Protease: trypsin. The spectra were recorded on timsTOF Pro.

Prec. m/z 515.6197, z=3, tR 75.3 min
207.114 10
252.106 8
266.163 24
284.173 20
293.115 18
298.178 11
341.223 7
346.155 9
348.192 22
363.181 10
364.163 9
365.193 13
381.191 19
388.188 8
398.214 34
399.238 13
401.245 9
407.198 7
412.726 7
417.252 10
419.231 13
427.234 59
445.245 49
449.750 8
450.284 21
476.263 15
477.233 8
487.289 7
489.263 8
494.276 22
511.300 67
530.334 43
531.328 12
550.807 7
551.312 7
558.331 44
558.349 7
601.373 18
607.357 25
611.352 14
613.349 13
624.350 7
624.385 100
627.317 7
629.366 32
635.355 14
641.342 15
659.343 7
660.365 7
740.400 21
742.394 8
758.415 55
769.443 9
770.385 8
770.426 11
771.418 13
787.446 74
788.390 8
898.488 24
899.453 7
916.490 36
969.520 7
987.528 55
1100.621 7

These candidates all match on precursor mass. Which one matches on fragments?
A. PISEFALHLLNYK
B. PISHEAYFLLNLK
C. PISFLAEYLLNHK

C fits best.

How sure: 0.99
Matched peaks:
y2 284.173
y3 398.214
y4 511.300
y5 624.385
y6 787.446
y7 916.490
y8 987.528
y8++ 494.276
y9 1100.621
y9++ 550.807
y10++ 624.350
b3 298.178
b4 445.245
b5 558.331
b6 629.366
b7 758.415
y2-H2O 266.163
y3-NH3 381.191
y5-NH3 607.357
y6-NH3 770.426
y7-H2O 898.488
y7-NH3 899.453
y7-H2O++ 449.750
y8-H2O 969.520
y11-NH3++ 659.343
b4-H2O 427.234
b6-H2O 611.352
b7-H2O 740.400
a4 417.252
a5 530.334
a6 601.373
internal-EY 293.115
internal-ISF 348.192
internal-LNH 365.193
internal-SFLA 419.231
internal-LAEY 477.233
y9++ M+1 551.312